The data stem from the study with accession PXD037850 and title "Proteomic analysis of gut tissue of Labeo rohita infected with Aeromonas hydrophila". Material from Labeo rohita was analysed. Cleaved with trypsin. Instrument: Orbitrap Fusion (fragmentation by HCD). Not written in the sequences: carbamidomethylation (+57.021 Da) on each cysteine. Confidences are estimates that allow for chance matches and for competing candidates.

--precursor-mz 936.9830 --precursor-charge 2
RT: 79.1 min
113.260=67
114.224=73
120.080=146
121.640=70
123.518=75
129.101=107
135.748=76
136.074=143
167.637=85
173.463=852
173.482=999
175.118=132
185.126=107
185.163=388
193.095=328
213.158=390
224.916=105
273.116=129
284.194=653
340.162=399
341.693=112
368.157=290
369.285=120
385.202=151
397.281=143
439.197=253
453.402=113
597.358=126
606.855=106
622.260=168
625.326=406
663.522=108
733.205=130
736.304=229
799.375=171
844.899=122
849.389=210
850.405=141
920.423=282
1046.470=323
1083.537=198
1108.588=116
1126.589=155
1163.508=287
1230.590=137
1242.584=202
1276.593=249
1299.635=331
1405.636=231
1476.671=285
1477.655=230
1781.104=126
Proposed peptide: VIAIAEINEALNSGDSEK - high
Modified residues: none | Molecular formula: C79H133N21O31 | Monoisotopic mass: 1871.9476 Da | Precursor error: +2.0 ppm | Matched intensity: 35% | Backbone bonds with an ion: 10 of 17 | Protein's organism: Labeo rohita
Peak annotations:
- y1-H2O, 129.101
- a2, 185.163
- b2, 213.158
- b3, 284.194
- a4, 369.285
- int AIAE, 385.202
- b4, 397.281
- b6, 597.358
- y6, 622.260
- y7, 736.304
- y8, 849.389
- y9, 920.423
- y11, 1163.508
- y12, 1276.593
- y13, 1405.636
- y14, 1476.671